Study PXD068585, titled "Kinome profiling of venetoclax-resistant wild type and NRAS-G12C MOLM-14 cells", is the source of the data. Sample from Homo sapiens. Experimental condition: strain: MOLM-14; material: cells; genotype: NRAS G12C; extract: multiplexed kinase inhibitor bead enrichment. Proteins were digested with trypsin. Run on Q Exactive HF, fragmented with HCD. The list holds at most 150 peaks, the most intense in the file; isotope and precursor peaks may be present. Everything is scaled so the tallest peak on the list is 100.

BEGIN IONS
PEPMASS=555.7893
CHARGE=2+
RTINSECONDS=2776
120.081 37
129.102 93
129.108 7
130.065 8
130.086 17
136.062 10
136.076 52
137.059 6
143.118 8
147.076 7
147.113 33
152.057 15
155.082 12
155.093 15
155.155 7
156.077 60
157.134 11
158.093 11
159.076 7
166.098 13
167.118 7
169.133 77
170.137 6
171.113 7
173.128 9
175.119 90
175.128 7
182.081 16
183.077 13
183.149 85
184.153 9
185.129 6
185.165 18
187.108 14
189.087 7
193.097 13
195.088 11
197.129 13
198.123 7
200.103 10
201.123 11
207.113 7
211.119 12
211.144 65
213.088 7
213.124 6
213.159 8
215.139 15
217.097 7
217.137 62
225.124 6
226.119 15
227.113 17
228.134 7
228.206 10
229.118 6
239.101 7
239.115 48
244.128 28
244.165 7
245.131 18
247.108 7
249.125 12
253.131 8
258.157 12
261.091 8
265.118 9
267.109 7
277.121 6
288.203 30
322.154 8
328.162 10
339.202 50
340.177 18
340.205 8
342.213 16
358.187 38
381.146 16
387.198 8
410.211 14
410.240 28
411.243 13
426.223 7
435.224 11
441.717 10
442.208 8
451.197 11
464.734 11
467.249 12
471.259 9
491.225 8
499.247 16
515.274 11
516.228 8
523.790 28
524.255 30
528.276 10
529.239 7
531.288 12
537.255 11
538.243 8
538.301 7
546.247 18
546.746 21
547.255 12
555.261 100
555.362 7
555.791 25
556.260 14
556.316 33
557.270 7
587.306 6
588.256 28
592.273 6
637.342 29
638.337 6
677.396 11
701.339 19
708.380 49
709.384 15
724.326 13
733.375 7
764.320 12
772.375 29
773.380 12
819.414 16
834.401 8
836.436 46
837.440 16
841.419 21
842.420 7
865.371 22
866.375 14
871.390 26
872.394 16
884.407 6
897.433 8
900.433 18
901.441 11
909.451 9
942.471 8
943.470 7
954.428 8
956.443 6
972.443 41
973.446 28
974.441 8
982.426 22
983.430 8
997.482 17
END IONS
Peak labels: nothing assigned
Assignment: no peptide assigned